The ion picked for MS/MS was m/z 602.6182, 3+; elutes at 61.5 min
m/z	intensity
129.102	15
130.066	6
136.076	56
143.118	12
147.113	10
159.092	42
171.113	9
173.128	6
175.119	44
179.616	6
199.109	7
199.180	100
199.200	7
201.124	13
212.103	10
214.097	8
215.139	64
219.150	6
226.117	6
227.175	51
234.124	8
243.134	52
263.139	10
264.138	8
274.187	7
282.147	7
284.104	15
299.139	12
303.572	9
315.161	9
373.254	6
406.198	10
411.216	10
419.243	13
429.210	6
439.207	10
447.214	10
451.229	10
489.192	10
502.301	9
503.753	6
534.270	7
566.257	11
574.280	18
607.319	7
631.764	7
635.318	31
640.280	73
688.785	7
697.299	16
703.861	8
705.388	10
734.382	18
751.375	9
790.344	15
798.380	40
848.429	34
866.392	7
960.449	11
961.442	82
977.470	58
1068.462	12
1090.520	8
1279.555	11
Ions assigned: {"175.119": "y1 +R", "451.229": "y3 +FE", "226.117": "y3²⁺", "566.257": "y4 +D", "751.375": "y6 +GK", "866.392": "y7 +D", "1068.462": "y9 +SD", "1279.555": "y11 +PN", "640.280": "y11²⁺", "697.299": "y12²⁺ +N", "790.344": "y13²⁺ +W", "227.175": "b2 +LL", "631.764": "y11-NH3²⁺", "688.785": "y12-NH3²⁺", "607.319": "b5-NH3", "199.180": "a2", "159.092": "W immonium"}
Rank 1: LLWNPNSDDGKDFER
How sure: 99%
Modified residues: none; Chemical formula: C79H116N22O27; Calculated mass: 1804.8380 Da; Error: -2.9 ppm; Share of listed intensity explained: 35%; Cleavages seen: 9 of 14; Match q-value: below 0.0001; Species: Bos taurus; Order not shown by the fragments: P5-N6, S7-D8, G10-K11, F13-E14
Likely interfering peptide: LEYYTDIMR [z=2] - b2 243.134, b3 406.198, y3 419.243, y4 534.270, y5 635.318, y6 798.380, y7 961.442

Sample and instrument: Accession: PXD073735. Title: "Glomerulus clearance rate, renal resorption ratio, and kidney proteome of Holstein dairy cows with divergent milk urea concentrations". The sample material stems from Bos taurus. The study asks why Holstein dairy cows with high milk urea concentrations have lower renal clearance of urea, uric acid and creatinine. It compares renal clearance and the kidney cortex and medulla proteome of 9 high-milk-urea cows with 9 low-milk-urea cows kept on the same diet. Sample conditions: strain: German Holstein; material: kidney cortex and medulla; medium: total mixed ration, 15% crude protein. Proteolytic enzyme: trypsin. The instrument used was Q Exactive HF.